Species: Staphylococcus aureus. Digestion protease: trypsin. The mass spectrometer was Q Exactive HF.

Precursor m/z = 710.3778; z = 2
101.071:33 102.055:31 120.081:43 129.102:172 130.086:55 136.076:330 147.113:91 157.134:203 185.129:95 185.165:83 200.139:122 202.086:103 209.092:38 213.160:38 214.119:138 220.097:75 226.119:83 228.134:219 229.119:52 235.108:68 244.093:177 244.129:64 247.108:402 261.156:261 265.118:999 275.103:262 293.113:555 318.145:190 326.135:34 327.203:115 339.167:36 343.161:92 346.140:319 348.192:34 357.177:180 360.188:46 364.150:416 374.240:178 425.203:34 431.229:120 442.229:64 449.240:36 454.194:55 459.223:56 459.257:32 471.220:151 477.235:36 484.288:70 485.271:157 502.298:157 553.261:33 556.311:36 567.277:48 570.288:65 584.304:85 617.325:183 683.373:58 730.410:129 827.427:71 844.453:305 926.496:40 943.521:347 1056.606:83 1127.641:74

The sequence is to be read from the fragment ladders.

Charge 2+ and m/z 710.3778 put the neutral mass of the precursor at 1418.741 Da.

With water plus a proton (19.018) as the starting point, the y ladder from the C-terminus reads:
y1 147.113: +128.095 = K
y2 261.156: +114.043 = N
y3 374.240: +113.084 = L/I
y4 502.298: +128.058 = Q
y5 617.325: +115.027 = D
y6 730.410: +113.085 = L/I
y7 844.453: +114.043 = N
y8 943.521: +99.068 = V
y9 1056.606: +113.085 = L/I
y10 1127.641: +71.035 = A
What is left from the last y ion to MH+: 292.11 = maybe E + Y; order not shown

We read the b series from the N-terminus, starting from a proton (1.007):
b2 293.113: +292.106 = maybe E + Y; order not shown
b3 364.150: +71.037 = A
b4 477.235: +113.085 = L/I

Sequence with mass gaps: <gap 292.106>ALVNLDQLNK. Each L may be isoleucine.

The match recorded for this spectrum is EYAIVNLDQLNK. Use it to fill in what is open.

The gap of 292.106 is EY, calculated 292.106.
Its calculated mass is 1418.741 Da, and the precursor gives 1418.741.

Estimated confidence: firm, 99%
Fragment ions:
ion	m/z
Q immonium	101.071
a1	102.055
y1-H2O	129.102
y1-NH3	130.086
Y immonium	136.076
y1	147.113
internal AI-CO	157.134
internal AI	185.129
internal IV-CO	185.165
internal NL-CO	200.139
internal IV	213.160
internal VN	214.119
internal NL	228.134
internal LD	229.119
internal YA	235.108
internal DQ	244.093
y2-NH3	244.129
y2	261.156
a2	265.118
b2-H2O	275.103
b2	293.113
internal IVN	327.203
internal NLD	343.161
b3-H2O	346.140
internal YAI	348.192
internal LDQ	357.177
b3	364.150
y3	374.240
internal VNLD	442.229
a4	449.240
b4-H2O	459.223
internal NLDQ	471.220
b4	477.235
y4-H2O	484.288
y4-NH3	485.271
y4	502.298
y5	617.325
y6	730.410
y7-NH3	827.427
y7	844.453
y8-NH3	926.496
y8	943.521
y9	1056.606
y10	1127.641